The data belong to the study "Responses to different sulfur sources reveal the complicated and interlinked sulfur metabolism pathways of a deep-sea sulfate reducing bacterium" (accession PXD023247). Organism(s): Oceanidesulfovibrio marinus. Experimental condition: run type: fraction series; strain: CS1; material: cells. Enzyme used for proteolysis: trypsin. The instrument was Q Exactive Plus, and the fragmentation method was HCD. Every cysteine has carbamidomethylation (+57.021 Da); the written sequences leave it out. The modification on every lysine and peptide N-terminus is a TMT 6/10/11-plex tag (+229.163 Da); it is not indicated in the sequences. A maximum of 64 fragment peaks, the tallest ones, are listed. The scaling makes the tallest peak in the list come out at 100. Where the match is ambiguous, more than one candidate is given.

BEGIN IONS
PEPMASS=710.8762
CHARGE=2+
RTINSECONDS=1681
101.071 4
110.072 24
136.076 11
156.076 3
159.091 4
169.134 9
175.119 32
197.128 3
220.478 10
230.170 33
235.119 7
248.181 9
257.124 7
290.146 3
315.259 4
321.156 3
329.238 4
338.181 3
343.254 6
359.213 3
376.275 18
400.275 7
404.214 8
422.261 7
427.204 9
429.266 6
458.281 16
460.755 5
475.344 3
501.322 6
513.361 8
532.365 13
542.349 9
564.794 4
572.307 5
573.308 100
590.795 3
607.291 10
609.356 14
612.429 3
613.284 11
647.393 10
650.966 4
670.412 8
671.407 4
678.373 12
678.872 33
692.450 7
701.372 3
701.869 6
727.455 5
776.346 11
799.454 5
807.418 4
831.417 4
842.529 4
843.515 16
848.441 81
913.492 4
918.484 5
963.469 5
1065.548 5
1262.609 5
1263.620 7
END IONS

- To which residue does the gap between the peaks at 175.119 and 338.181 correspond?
  The spacing of 163.062 matches tyrosine (Y), whose residue mass is 163.063.

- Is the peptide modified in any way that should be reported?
  The answer is no.

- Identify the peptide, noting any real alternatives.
  LDDPHLYYR
Probability correct: 0.99

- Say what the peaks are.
  H immonium (110.072); Y immonium (136.076); y1 (175.119); intact tag (230.170); PH internal (235.119); a1 (315.259); y2-NH3 (321.156); y2 (338.181); b1 (343.254); b5(2+) (404.214); b2 (458.281); b6(2+) (460.755); b3 (573.308); p-H2O(2+) (701.869); b5 (807.418); y6-NH3 (831.417); y6 (848.441); y7 (963.469); b7-H2O (1065.548)

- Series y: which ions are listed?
  y1, y2, y6 and y7.

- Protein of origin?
  Aminoglycoside phosphotransferase family protein (E8L03_17850, A0ABX6NJ33), residues 165 to 173 (not unique: other genes encoding it, 1).

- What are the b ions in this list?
  b1, b2, b3, b5 and b6.

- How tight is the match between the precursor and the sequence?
  Computed m/z 710.8748, giving +2.0 ppm error.